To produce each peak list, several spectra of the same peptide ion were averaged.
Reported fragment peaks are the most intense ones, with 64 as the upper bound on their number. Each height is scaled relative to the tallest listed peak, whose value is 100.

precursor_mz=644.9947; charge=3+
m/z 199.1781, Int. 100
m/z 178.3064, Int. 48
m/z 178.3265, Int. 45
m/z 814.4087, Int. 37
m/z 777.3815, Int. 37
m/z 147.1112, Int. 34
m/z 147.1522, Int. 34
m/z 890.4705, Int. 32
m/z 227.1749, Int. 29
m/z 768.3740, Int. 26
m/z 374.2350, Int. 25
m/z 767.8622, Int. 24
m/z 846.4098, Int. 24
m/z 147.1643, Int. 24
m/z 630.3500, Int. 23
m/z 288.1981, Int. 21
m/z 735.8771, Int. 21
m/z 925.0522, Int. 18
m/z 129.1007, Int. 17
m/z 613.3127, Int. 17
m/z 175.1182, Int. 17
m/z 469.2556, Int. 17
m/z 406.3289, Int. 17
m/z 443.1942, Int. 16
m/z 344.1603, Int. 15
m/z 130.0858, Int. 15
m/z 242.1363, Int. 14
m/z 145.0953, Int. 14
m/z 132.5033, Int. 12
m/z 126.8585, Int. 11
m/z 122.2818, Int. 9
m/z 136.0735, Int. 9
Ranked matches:
* LITATEN[+0.9840]GNQLM[+15.9949]QQNIK - 0.75
* LITATENGN[+0.9840]QLM[+15.9949]QQNIK - 0.15
The peaks do not settle the modification site.
Protein: Mechanosensitive channel MscK (mscK, P77338); Protein positions: 301-317; Protein's organism: Escherichia coli
Assigned peaks (best match): 129.1007 -> y1-H2O, 130.0858 -> y1-NH3, 147.1112 -> y1, 199.1781 -> a2, 227.1749 -> b2, 374.2350 -> y3, 613.3127 -> y5-NH3, 630.3500 -> y5, 767.8622 -> y13++, 768.3740 -> y13++ isotope, 777.3815 -> y6, 890.4705 -> y7

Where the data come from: Sampled organism(s): Escherichia coli. The technique used to fragment the peptides was HCD.